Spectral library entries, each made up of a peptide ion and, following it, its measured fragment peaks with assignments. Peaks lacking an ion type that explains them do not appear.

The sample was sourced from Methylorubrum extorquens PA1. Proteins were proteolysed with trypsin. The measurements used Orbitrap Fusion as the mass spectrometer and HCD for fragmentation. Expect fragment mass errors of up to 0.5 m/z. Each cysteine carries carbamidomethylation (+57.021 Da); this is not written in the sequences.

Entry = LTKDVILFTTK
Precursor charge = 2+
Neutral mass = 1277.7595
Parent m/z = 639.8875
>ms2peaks
120.15 | 16% Imm-F,
129.14 | 100% y1-18,
147.17 | 29% y1,
187.08 | 50% a2,
215.17 | 17% b2,
343.12 | 14% b3,
349.19 | 21% y3,
441.21 | 27% b4-17,
458.18 | 21% b4,
496.26 | 19% y4,
532.82 | 89% y9(2+),
583.67 | 46% y10(2+),
609.43 | 52% y5,
631.16 | 28% prec-18(2+),
722.59 | 47% y6,
723.62 | 13% y6 13C,
821.62 | 41% y7,
822.54 | 17% y7 13C,
936.60 | 57% y8,
937.66 | 31% y8 13C,
1064.74 | 29% y9,
1065.63 | 24% y9 13C
Confidence in the match: firm, 99%

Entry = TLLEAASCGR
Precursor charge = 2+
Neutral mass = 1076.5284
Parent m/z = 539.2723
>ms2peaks
175.01 | 15% y1,
187.17 | 100% a2,
215.20 | 81% b2,
328.14 | 16% b3,
457.36 | 9% b4,
479.13 | 29% y4,
550.33 | 53% y5,
551.20 | 9% y5 13C,
621.23 | 96% y6,
622.26 | 28% y6 13C,
750.51 | 73% y7,
863.43 | 53% y8,
864.45 | 14% y8 13C
Confidence in the match: firm, 99%

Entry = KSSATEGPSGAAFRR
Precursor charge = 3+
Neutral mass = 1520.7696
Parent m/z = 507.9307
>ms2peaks
175.21 | 6% y1,
459.88 | 26% y9(2+),
524.43 | 8% y10(2+),
653.96 | 42% y13(2+),
688.44 | 12% y14-18(2+),
697.63 | 100% y14(2+),
845.36 | 3% b9
Confidence in the match: firm, 99%

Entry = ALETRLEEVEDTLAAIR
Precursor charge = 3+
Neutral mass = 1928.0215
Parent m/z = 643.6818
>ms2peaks
157.21 | 60% a2 or y1-18,
175.27 | 19% y1,
185.34 | 27% b2,
288.25 | 17% y2,
314.09 | 13% b3,
358.96 | 30% y3,
413.30 | 13% y4-17,
430.35 | 92% y4,
472.01 | 28% b8(2+),
521.40 | 32% b9(2+),
526.35 | 15% y5-17,
543.42 | 15% y5,
586.13 | 16% b10(2+),
741.41 | 13% y7-18 or b13-18(2+),
758.34 | 28% y13(2+),
759.56 | 42% y7,
808.55 | 18% y14(2+),
813.52 | 24% b7,
873.28 | 71% y15(2+),
888.44 | 65% y8,
942.56 | 100% b8,
987.61 | 18% y9,
1041.49 | 26% b9
Confidence in the match: firm, 98%